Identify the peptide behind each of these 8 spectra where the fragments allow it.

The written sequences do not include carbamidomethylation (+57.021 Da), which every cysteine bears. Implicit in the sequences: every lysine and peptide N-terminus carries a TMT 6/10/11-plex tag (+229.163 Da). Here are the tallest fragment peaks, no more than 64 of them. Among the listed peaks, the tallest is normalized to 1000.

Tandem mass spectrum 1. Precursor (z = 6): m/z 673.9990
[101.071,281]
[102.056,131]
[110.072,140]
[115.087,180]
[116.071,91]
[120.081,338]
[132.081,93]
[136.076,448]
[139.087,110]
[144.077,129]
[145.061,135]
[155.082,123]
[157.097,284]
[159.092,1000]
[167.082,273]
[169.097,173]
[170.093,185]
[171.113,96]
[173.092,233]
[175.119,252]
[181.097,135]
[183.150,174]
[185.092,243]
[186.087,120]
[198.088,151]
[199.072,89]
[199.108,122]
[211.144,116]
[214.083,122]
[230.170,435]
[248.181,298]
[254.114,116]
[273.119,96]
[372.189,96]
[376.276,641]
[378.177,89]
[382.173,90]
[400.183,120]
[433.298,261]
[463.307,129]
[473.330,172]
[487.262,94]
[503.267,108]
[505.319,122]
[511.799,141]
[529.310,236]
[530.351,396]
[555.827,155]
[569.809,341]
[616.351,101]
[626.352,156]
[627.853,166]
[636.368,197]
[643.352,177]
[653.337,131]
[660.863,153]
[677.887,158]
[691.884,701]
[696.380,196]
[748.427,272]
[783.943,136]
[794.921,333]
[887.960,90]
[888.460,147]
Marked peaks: none
Shortlist: no peptide assigned

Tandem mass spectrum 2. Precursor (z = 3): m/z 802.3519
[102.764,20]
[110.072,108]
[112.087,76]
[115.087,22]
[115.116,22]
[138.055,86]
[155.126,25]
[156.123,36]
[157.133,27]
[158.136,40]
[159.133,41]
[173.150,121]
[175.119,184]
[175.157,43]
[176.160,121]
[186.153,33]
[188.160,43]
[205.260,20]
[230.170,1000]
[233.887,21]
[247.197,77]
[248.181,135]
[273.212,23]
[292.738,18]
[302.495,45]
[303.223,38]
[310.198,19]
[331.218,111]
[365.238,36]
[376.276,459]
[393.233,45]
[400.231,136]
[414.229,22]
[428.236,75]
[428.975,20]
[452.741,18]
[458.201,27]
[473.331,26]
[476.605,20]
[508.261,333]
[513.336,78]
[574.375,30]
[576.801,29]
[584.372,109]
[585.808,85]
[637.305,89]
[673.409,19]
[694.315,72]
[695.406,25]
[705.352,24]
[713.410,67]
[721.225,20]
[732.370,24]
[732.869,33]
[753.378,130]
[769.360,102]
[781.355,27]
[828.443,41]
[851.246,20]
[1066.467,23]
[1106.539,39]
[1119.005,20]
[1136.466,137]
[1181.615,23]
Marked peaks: none
Shortlist: unknown

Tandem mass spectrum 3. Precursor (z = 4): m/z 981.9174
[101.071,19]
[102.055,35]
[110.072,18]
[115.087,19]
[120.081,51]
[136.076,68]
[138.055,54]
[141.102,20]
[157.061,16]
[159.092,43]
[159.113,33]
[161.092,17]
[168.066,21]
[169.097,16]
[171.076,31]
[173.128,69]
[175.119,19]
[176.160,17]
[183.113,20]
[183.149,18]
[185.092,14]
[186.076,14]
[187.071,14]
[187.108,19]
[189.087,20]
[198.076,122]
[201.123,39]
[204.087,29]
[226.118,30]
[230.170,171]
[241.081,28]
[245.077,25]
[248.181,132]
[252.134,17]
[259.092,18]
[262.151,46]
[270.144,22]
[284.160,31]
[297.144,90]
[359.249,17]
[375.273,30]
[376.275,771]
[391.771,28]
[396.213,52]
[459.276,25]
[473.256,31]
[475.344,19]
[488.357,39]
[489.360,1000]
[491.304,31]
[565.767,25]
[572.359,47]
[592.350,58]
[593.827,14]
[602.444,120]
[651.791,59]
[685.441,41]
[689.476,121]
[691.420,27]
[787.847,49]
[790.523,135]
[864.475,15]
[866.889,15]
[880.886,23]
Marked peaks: none
Shortlist: unidentified

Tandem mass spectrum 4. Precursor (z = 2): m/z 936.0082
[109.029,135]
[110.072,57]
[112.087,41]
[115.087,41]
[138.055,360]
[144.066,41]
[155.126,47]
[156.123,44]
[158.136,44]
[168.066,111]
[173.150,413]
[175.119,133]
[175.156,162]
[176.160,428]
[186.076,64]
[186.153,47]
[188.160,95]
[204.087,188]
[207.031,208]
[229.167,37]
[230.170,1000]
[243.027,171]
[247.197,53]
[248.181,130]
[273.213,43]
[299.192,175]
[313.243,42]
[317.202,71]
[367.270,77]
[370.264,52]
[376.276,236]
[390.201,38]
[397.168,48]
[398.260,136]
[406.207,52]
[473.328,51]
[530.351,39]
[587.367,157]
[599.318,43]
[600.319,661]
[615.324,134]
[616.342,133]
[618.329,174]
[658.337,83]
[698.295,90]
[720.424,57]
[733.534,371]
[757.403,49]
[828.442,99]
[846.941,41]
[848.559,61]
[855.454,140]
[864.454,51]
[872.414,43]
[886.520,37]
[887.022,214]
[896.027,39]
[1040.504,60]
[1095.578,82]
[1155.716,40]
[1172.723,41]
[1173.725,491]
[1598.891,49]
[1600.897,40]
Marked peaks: 230.170 whole tag, 376.276 y1, 397.168 b1, 398.260 b2-H3PO4, 587.367 y6^2+, 600.319 b4-H3PO4, 698.295 b4, 733.534 y2, 848.559 y3, 887.022 precursor-H3PO4^2+, 1040.504 b8-H3PO4, 1155.716 y6-H2O, 1173.725 y6
Shortlist: {"S[+79.9663]VSDPVEDKK": "95%", "SVS[+79.9663]DPVEDKK": "5%"}
These differ only in where the modification sits.

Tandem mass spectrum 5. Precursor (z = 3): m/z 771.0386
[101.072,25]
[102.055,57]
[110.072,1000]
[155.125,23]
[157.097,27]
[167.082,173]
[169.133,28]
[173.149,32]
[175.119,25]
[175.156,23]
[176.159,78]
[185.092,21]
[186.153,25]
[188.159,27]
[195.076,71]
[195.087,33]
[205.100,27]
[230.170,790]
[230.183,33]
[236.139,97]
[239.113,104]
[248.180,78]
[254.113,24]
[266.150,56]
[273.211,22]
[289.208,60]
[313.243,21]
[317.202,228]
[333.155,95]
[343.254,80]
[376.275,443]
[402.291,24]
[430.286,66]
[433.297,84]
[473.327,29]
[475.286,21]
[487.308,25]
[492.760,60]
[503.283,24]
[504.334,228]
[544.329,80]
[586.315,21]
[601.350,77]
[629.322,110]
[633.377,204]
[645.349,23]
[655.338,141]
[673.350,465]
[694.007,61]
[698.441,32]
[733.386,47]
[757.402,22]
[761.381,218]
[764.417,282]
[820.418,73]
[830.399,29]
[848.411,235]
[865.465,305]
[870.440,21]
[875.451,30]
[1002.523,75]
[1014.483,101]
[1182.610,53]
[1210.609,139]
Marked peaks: none
Shortlist: none found

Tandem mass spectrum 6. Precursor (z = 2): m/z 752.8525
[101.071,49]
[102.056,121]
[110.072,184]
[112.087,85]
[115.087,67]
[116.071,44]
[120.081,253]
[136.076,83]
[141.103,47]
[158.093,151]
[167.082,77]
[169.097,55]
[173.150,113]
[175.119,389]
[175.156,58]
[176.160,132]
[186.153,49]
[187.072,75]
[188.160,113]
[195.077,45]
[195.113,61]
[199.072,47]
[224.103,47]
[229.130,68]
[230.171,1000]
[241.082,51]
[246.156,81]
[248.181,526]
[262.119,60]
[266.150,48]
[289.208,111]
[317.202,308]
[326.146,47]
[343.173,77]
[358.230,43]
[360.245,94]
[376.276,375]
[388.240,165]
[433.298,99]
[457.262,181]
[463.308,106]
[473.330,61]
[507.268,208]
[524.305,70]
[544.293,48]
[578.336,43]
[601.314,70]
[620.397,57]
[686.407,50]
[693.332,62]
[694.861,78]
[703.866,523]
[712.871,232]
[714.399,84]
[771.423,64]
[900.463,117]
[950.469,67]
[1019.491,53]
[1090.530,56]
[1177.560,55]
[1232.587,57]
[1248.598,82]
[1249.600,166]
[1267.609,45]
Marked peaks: 102.056 imm(E), 112.087 imm(R-NH3), 120.081 imm(F), 158.093 y1-NH3, 175.119 y1, 187.072 int GE, 229.130 y2-NH3, 230.171 whole tag, 246.156 y2, 262.119 int FN, 289.208 a1, 317.202 b1, 343.173 y3-NH3, 360.245 a2, 388.240 b2, 457.262 b3-H3PO4, 507.268 y4, 544.293 b4-H3PO4, 601.314 b5-H3PO4, 693.332 y6, 703.866 precursor-H3PO4^2+, 714.399 b6-H3PO4, 771.423 b7-H3PO4, 900.463 b8-H3PO4, 950.469 y9, 1019.491 y10-H3PO4, 1090.530 y11-H3PO4
Shortlist: {"SAS[+79.9663]SGLGEFNAR": "80%", "SASS[+79.9663]GLGEFNAR": "15%"}
These differ only in where the modification sits.

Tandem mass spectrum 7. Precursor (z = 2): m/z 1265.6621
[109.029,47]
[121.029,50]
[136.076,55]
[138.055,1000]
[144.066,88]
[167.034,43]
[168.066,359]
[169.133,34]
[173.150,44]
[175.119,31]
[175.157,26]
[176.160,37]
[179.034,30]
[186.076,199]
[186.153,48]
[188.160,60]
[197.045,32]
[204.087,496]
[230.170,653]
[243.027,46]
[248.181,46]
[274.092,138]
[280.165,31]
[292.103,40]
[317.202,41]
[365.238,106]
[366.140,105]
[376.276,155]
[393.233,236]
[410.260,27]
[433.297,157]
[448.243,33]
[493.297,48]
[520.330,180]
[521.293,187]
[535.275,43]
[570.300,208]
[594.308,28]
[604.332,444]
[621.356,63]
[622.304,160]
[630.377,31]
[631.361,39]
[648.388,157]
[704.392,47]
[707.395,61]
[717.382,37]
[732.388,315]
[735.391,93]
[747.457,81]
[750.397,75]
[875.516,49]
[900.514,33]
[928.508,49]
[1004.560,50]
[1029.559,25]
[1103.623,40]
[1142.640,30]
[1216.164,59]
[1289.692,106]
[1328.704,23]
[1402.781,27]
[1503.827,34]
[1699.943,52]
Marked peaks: 136.076 imm(Y), 230.170 whole tag, 365.238 a1, 376.276 y1, 393.233 b1, 433.297 y2, 493.297 a2, 520.330 y3, 521.293 b2, 604.332 b3-H3PO4, 630.377 y4-H2O, 631.361 y4-NH3, 648.388 y4, 732.388 b4-H3PO4, 747.457 y5, 875.516 y6, 928.508 b6-H3PO4, 1004.560 y7, 1029.559 b7-H3PO4, 1103.623 y8, 1142.640 b8-H3PO4, 1216.164 precursor-H3PO4^2+, 1289.692 y10, 1328.704 b10-H3PO4, 1402.781 y11, 1503.827 y12, 1699.943 y14
Shortlist: {"YQT[+79.9663]QPVTLGEVEQVQSGK picked at isotope +1": "90%"}

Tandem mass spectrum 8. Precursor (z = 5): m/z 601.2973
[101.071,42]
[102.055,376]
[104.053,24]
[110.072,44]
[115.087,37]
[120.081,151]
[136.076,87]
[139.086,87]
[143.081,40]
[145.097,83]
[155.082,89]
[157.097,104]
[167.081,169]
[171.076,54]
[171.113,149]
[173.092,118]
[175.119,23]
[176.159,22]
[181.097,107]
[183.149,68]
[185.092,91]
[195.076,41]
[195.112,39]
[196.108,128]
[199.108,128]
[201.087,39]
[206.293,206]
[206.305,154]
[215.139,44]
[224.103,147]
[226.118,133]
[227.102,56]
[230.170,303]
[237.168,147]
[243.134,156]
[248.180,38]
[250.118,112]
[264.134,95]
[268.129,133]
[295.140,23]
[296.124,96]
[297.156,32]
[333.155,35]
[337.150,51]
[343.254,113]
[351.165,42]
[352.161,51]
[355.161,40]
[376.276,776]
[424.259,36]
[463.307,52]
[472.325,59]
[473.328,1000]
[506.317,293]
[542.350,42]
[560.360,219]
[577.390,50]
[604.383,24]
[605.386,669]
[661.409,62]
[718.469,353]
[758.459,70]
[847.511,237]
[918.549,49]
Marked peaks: none
Shortlist: no confident match

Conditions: Species of origin: Homo sapiens. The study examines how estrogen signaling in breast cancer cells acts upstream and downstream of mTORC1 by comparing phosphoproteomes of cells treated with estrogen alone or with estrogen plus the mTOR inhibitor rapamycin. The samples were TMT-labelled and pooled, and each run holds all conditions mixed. Source instrument: Q Exactive.